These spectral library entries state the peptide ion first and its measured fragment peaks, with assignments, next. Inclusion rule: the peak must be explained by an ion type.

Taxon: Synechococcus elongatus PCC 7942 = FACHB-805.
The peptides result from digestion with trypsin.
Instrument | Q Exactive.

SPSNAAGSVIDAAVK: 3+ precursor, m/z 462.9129
(129.102) 358 <y1-H2O>
(130.086) 329 <y1-NH3>
(147.113) 627 <y1>
(157.097) 242 <a2>
(159.113) 206 <y3(2+)>
(185.092) 288 <b2>
(228.171) 113 <y2-H2O>
(246.181) 504 <y2>
(254.113) 143 <b3-H2O>
(258.108) 964 <int. DAA>
(273.119) 124 <int. SNA>
(299.135) 200 <int. PSN>
(300.155) 513 <int. IDA>
(317.218) 344 <y3>
(357.177) 269 <int. DAAV>
(370.172) 240 <int. PSNA>
(371.193) 330 <int. IDAA>
(386.166) 256 <b4>
(388.255) 560 <y4>
(439.193) 119 <b5-H2O>
(457.204) 543 <b5>
(503.282) 1000 <y5>
(528.240) 109 <b6>
(585.262) 110 <b7>
(616.366) 848 <y6>
(654.284) 216 <b8-H2O>
(672.292) 125 <b8>
P(correct): 0.99